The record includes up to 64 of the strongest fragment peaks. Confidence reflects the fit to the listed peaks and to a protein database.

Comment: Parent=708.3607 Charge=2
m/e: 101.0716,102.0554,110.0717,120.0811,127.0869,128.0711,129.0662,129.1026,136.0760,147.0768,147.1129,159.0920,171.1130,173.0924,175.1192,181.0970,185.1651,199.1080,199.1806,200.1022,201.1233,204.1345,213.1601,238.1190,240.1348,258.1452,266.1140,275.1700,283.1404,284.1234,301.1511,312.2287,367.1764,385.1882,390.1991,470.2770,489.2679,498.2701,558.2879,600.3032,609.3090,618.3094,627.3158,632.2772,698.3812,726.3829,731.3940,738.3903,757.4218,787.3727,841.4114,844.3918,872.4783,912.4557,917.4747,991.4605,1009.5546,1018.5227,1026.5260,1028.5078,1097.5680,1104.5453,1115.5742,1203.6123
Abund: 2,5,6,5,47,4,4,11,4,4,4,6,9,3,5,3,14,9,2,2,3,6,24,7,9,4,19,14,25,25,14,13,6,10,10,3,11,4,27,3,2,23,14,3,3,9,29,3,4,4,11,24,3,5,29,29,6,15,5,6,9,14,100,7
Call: EK[Carbamyl]PTWLEVDAGK, strong, 90%
Modified residues: carbamylation on K2
Mass error: -1.7 ppm
From protein: Small ribosomal subunit protein uS4 (rpsD, A0A0M3F0X6)
Measured neutral mass: 1414.707 Da
Order taken from the database: E1-K2
Fragment ions: 147.11 -> y1, 204.13 -> y2, 275.17 -> y3, 390.20 -> y4, 489.27 -> y5, 618.31 -> y6, 731.39 -> y7, 917.47 -> y8, 1018.52 -> y9, 1115.57 -> y10, 558.29 -> y10++, 301.15 -> b2, 1026.53 -> b8, 129.10 -> y1-H2O, 258.15 -> y3-NH3, 600.30 -> y6-H2O, 1097.57 -> y10-H2O, 283.14 -> b2-H2O, 284.12 -> b2-NH3, 102.06 -> a1, 101.07 -> internal-AG-CO, 129.07 -> internal-AG, 171.11 -> internal-PT-CO, 181.10 -> internal-PT-H2O, 199.11 -> internal-PT, 367.18 -> internal-PTW-H2O, 385.19 -> internal-PTW, 498.27 -> internal-PTWL, 627.32 -> internal-PTWLE, 726.38 -> internal-PTWLEV, 159.09 -> imm. W

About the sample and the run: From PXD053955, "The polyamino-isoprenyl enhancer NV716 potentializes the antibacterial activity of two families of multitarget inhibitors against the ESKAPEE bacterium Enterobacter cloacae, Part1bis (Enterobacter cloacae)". The sample was prepared from Enterobacter cloacae. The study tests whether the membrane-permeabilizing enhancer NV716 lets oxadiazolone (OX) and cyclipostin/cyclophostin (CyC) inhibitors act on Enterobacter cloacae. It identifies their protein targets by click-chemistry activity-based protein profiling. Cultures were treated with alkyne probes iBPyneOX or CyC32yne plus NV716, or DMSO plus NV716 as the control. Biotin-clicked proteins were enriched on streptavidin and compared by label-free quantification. Sample conditions: strain: ATCC 23355; material: cell lysate; extract: streptavidin enrichment of click-labelled proteins. The enzyme used for digestion was trypsin. Instrument: Q Exactive Plus. The peak lists were processed by MaxQuant, which moves fragments of known charge to their 1+ m/z.